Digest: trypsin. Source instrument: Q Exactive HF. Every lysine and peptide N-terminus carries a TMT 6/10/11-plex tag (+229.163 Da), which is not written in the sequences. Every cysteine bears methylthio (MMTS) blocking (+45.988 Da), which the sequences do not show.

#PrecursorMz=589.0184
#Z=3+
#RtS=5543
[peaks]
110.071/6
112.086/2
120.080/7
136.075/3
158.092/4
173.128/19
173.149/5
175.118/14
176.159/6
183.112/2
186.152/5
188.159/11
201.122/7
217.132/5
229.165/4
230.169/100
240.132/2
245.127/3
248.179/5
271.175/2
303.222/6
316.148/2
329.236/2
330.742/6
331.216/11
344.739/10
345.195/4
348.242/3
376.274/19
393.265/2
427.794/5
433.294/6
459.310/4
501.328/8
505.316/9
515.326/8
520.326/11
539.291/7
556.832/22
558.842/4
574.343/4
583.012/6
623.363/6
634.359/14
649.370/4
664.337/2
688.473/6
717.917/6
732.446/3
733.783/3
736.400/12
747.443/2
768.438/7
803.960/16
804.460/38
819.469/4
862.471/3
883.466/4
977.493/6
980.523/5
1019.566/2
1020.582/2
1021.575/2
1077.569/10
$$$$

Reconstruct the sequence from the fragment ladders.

Charge 3+ and m/z 589.0184 put the neutral mass of the precursor at 1764.033 Da.

y ions in order from the C-terminus, measured from water plus a proton (19.018):
y1 376.274: +357.256 = K(+229.16)
y2 433.294: +57.020 = G
y3 520.326: +87.032 = S
y4 649.370: +129.044 = E
y5 736.400: +87.030 = S
y6 883.466: +147.066 = F
y7 980.523: +97.057 = P
y8 1077.569: +97.046 = P
From: last y ion; to: whole peptide (MH+); difference: 687.47 = possibly K(+229.16) + T, after taking off the terminal +229.16 (order not shown)

The b series goes from the N-terminus, and its starting value is a proton (1.007):
b1 331.216: +330.209 = T with the terminal +229.16
b2 688.473: +357.257 = K(+229.16)

With a calculated mass of 1764.039 Da, TKPPFSESGK is the matched peptide.

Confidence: confident
Identified fragments:
m/z 230.17: whole tag
m/z 376.27: y1
m/z 736.40: y5
m/z 520.33: y3
m/z 331.22: b1
m/z 1077.57: y8
m/z 344.74: b2^2
m/z 515.33: b5^2
m/z 539.29: y8^2
m/z 120.08: Imm-F
m/z 623.36: b7^2
m/z 433.29: y2
m/z 717.92: y9^2
m/z 583.01: prec-18^3
m/z 688.47: b2
m/z 303.22: a1
m/z 980.52: y7
m/z 649.37: y4
m/z 558.84: b6^2
m/z 883.47: y6
m/z 393.27: b3^2